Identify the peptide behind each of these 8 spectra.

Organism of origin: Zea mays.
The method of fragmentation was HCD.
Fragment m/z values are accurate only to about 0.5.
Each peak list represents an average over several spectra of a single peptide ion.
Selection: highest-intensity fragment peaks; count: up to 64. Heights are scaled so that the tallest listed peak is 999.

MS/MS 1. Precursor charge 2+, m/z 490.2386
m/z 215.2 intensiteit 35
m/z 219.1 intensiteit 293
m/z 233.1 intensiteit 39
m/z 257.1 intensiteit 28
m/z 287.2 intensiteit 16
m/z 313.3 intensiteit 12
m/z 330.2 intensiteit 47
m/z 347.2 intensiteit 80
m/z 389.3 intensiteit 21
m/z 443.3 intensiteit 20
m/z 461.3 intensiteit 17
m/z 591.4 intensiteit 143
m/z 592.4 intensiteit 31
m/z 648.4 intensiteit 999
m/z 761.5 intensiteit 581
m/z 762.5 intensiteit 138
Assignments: 347.2 = y3 +DGR | 591.4 = y5 +MI | 648.4 = y6 +G | 761.5 = y7 +I | 219.1 = b2 +SM | 389.3 = b4 +IG | 215.2 = y2-NH3 | 330.2 = y3-NH3 | 443.3 = y4-NH3 | 592.4 = y5 M+1 | 762.5 = y7 M+1
Possible sequences:
1) SMIGMIDGR: 0.99
Matched intensity: 96%

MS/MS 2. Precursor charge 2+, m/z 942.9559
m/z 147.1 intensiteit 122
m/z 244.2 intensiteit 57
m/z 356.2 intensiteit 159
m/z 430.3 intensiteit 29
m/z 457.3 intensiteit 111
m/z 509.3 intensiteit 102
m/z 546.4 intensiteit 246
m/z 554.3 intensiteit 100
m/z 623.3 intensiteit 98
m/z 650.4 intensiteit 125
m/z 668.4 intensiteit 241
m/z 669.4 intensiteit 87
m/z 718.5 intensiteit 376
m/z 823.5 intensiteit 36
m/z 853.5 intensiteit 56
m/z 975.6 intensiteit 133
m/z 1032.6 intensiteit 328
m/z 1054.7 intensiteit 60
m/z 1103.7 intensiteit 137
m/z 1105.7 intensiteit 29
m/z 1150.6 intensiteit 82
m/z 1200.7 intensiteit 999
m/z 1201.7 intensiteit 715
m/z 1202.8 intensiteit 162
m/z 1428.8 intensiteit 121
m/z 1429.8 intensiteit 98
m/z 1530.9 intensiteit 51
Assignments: 147.1 = y1 +K | 546.4 = y5 | 718.5 = y7 +TA | 975.6 = y10 +SAV | 1032.6 = y11 +G | 1103.7 = y12 +A | 1200.7 = y13 +P | 1428.8 = y15 +NN | 356.2 = b4 | 457.3 = b5 +T | 853.5 = b9 | 244.2 = y2-H2O | 554.3 = b6-NH3 | 668.4 = b7-NH3 | 1150.6 = b13-NH3 | 669.4 = b7-NH3 M+1 | 1201.7 = y13 M+1 | 1429.8 = y15 M+1
Possible sequences:
1) SPGNTNNPAGSAVTAANVDK: 0.90
Matched intensity: 86%

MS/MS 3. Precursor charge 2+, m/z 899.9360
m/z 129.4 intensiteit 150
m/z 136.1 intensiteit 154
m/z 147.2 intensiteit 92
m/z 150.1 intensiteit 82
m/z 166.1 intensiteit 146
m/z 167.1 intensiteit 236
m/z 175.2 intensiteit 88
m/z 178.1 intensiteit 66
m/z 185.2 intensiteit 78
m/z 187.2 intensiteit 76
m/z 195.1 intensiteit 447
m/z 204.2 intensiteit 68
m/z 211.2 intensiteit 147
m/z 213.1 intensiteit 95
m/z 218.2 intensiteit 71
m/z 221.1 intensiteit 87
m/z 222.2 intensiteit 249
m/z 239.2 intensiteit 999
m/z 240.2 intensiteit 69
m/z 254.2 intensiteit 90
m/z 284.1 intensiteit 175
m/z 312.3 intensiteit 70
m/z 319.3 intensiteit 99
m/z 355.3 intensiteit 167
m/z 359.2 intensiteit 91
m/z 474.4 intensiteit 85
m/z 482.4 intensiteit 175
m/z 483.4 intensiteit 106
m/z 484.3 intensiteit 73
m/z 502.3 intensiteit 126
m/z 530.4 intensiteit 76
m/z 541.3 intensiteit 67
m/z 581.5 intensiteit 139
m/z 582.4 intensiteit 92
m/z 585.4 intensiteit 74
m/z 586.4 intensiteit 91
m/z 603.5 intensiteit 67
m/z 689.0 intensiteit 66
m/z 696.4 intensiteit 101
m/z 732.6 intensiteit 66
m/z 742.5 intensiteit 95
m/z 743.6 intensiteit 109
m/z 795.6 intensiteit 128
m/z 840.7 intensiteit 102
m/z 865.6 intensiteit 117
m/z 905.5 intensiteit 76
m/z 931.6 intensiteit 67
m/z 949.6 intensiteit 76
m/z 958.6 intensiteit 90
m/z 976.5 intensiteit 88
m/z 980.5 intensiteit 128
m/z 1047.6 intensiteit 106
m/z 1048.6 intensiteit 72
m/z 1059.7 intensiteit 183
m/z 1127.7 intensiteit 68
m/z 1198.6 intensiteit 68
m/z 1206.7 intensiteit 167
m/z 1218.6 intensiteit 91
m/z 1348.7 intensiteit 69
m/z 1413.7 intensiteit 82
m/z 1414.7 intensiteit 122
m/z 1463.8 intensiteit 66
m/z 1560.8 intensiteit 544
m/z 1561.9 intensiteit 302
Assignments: 147.2 = y1 +K | 218.2 = y2 +A | 319.3 = y3 +T | 482.4 = y4 +Y | 581.5 = y5 +V | 696.4 = y6 +D | 795.6 = y7 +V | 958.6 = y8 +Y | 1059.7 = y9 +T | 530.4 = y9(2+) | 1206.7 = y10 +F | 1348.7 = y12 +AA | 1463.8 = y13 +D | 732.6 = y13(2+) | 1560.8 = y14 +P | 239.2 = b2 +TH | 1218.6 = b11 | 840.7 = y15-H2O(2+) | 221.1 = b2-H2O | 222.2 = b2-NH3 | 211.2 = a2 | 136.1 = imm. Y | 1561.9 = y14 M+1
Possible sequences:
1) THPDAAFTYVDVYTAK: 0.99
Matched intensity: 49%
Species: Zea mays

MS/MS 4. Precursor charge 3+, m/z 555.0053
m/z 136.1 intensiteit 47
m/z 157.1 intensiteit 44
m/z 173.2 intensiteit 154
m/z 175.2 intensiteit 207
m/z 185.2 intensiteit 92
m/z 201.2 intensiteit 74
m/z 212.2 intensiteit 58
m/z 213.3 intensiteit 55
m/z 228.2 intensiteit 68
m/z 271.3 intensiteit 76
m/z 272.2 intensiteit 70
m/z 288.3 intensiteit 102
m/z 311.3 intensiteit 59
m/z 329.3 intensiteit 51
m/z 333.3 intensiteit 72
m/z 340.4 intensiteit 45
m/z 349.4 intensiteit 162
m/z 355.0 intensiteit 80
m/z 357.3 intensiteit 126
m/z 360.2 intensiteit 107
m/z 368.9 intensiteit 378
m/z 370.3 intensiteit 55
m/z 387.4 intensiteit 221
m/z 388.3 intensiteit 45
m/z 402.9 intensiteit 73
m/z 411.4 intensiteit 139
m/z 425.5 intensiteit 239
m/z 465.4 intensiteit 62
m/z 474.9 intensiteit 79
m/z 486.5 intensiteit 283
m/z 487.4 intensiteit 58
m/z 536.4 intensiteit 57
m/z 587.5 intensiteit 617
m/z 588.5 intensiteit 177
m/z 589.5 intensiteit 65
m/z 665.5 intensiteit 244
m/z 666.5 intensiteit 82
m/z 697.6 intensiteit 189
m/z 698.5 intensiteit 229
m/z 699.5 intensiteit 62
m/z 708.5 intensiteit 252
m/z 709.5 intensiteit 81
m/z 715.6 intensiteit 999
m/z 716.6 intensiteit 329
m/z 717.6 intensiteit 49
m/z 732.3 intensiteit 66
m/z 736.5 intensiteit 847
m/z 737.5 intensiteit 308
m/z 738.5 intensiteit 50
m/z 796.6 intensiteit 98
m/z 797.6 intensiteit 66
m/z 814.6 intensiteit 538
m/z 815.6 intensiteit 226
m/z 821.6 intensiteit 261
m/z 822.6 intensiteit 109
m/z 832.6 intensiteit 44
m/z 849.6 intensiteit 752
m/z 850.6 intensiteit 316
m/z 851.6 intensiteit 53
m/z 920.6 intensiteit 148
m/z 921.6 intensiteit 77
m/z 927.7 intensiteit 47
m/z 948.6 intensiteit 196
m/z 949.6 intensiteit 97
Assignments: 175.2 = y1 +R | 288.3 = y2 +L | 387.4 = y3 +V | 486.5 = y4 +V | 587.5 = y5 +T | 715.6 = y6 +Q | 814.6 = y7 +V | 927.7 = y8 +L | 732.3 = y13(2+) | 201.2 = b2 +SL | 357.3 = b3 +R | 665.5 = b6 +PPN | 333.3 = b6(2+) | 736.5 = b7 +A | 368.9 = b7(2+) | 849.6 = b8 +L | 425.5 = b8(2+) | 948.6 = b9 +V | 474.9 = b9(2+) | 271.3 = y2-NH3 | 697.6 = y6-H2O | 698.5 = y6-NH3 | 796.6 = y7-H2O | 340.4 = b3-NH3 | 832.6 = b8-NH3 | 173.2 = a2 | 329.3 = a3 | 388.3 = y3 M+1 | 487.4 = y4 M+1 | 588.5 = y5 M+1 | 666.5 = b6 M+1 | 699.5 = y6-NH3 M+1 | 716.6 = y6 M+1 | 737.5 = b7 M+1 | 815.6 = y7 M+1 | 850.6 = b8 M+1 | 949.6 = b9 M+1
Possible sequences:
1) SLRPPNALVQTVVLR: 0.99
Matched intensity: 78%

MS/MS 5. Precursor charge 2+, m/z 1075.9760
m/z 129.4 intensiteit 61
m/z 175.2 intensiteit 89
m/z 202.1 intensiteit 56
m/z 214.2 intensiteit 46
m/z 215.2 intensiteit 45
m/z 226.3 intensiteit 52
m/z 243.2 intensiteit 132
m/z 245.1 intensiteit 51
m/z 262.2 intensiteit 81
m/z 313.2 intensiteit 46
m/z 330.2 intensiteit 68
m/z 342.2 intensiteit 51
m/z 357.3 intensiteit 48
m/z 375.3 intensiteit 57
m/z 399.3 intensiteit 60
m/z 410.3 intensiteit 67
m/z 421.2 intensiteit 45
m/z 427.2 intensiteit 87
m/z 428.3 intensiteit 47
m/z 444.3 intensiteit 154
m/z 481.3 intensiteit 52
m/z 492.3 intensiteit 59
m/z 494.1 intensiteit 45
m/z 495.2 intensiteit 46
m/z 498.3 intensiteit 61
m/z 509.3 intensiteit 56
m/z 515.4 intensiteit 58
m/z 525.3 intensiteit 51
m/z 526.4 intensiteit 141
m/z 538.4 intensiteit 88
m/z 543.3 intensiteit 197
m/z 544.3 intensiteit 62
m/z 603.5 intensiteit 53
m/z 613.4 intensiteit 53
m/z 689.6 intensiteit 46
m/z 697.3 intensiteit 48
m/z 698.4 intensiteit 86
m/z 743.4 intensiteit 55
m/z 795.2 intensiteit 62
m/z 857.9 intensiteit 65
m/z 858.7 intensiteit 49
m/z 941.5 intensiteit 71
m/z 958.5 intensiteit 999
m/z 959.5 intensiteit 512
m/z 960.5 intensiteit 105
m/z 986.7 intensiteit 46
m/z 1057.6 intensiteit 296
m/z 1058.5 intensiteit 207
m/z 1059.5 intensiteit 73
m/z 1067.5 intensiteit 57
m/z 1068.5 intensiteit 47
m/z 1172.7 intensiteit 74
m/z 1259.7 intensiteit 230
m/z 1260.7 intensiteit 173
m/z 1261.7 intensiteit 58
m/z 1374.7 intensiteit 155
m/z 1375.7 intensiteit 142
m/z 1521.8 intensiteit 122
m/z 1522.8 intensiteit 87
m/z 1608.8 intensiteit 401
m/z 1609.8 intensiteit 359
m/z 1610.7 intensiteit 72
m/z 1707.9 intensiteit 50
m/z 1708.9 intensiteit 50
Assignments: 175.2 = y1 +R | 262.2 = y2 +S | 375.3 = y3 +L | 538.4 = y4 +Y | 698.4 = y5 +C[Carbamidomethyl] | 958.5 = y7 +PY | 1057.6 = y8 +V | 1172.7 = y9 +D | 1259.7 = y10 +S | 1374.7 = y11 +D | 1521.8 = y12 +F | 1608.8 = y13 +S | 1707.9 = y14 +V | 202.1 = b2 +SN | 330.2 = b3 +Q | 444.3 = b4 +N | 543.3 = b5 +V | 245.1 = y2-NH3 | 357.3 = y3-H2O | 941.5 = y7-NH3 | 313.2 = b3-NH3 | 427.2 = b4-NH3 | 525.3 = b5-H2O | 526.4 = b5-NH3 | 613.4 = b6-NH3 | 515.4 = a5 | 544.3 = b5 M+1 | 959.5 = y7 M+1 | 1058.5 = y8 M+1 | 1260.7 = y10 M+1 | 1375.7 = y11 M+1 | 1522.8 = y12 M+1 | 1609.8 = y13 M+1 | 1708.9 = y14 M+1
Possible sequences:
1) SNQNVSFDSDVPYC[Carbamidomethyl]YLSR: 0.99
Matched intensity: 75%

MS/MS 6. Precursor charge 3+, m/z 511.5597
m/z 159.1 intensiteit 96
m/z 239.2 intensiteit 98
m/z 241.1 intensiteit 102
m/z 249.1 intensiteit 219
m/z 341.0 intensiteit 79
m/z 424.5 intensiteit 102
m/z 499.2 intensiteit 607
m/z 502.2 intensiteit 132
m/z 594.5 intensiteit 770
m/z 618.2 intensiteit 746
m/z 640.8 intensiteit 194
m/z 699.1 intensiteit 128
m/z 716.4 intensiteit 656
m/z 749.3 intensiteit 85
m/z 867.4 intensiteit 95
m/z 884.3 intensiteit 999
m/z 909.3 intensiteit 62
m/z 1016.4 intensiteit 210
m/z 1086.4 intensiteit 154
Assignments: 618.2 = y5 | 884.3 = y7 +HE | 1086.4 = y9 +AM | 594.5 = y10(2+) +T | 716.4 = y12(2+) +DE | 867.4 = y7-NH3 | 499.2 = y8-H2O(2+) | 1016.4 = a9
Possible sequences:
1) TDETAMHEELSNR: 0.90
Matched intensity: 77%

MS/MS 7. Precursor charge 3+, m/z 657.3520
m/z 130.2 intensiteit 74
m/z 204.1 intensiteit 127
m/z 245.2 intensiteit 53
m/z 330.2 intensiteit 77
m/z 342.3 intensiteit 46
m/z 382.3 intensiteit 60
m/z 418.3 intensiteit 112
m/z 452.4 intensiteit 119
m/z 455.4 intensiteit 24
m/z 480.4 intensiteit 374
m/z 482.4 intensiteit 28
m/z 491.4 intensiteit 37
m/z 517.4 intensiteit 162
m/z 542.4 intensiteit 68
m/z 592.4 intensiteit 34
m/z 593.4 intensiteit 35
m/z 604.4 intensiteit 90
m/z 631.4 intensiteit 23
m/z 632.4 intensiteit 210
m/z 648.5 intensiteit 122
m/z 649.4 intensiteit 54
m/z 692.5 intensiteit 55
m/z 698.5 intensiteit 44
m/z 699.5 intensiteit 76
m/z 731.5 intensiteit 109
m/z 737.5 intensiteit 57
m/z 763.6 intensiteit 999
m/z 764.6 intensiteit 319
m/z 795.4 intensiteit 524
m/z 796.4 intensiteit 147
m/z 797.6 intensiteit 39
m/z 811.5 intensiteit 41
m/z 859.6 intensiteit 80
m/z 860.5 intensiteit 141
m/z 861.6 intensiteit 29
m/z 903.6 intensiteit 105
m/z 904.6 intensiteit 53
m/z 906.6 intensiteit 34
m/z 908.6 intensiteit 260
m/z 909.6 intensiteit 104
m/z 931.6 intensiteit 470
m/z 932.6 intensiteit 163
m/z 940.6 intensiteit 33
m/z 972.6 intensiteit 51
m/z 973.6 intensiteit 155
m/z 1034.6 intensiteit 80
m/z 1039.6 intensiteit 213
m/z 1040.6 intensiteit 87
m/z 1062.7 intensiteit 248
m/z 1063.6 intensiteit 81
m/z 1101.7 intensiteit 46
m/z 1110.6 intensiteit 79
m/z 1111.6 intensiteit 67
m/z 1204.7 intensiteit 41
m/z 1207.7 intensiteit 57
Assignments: 204.1 = y2 +GK | 418.3 = y4 +DV | 517.4 = y5 +V | 632.4 = y6 +D | 795.4 = y7 +Y | 908.6 = y8 +L | 1039.6 = y9 +M | 1110.6 = y10 +A | 1207.7 = y11 +P | 604.4 = y11(2+) | 480.4 = b4 | 648.5 = b6 +PA | 763.6 = b7 +D | 382.3 = b7(2+) | 860.5 = b8 +P | 931.6 = b9 +A | 1062.7 = b10 +M | 130.2 = y1-NH3 | 631.4 = b6-NH3 | 452.4 = a4 | 903.6 = b17-H2O(2+) or a9 | 649.4 = b6 M+1 | 764.6 = b7 M+1 | 796.4 = y7 M+1 | 861.6 = b8 M+1 | 909.6 = y8 M+1 | 932.6 = b9 M+1 | 1040.6 = y9 M+1 | 1063.6 = b10 M+1 | 1111.6 = y10 M+1
Possible sequences:
1) RLPLPADPAMLYDVDVGK: 0.99
Matched intensity: 80%

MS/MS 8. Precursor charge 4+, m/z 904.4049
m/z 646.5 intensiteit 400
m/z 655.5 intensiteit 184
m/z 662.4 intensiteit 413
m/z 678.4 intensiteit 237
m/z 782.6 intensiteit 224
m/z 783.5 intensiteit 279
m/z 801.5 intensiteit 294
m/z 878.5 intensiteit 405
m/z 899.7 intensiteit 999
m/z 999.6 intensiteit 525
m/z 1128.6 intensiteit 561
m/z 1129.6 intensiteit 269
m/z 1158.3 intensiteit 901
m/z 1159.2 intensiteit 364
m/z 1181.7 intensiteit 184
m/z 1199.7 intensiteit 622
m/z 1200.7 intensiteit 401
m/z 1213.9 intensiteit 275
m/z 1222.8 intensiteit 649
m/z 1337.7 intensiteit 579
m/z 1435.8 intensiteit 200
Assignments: 801.5 = y7 | 999.6 = y9 +TP | 1128.6 = y10 +E | 1199.7 = y11 +A | 1435.8 = y13 +VH | 782.6 = y14(2+) +Q | 899.7 = y16(2+) +FS | 1158.3 = y21(2+) | 1222.8 = y22(2+) +E | 783.5 = y7-H2O | 1181.7 = y11-H2O | 655.5 = y18-H2O(3+) | 1213.9 = y22-H2O(2+) | 662.4 = b7-H2O | 878.5 = b9-H2O | 1129.6 = y10 M+1 | 1200.7 = y11 M+1
Possible sequences:
1) TTSGYLGSEFQESMDPSFSQVHAETPTSATEHR: 0.90
Matched intensity: 82%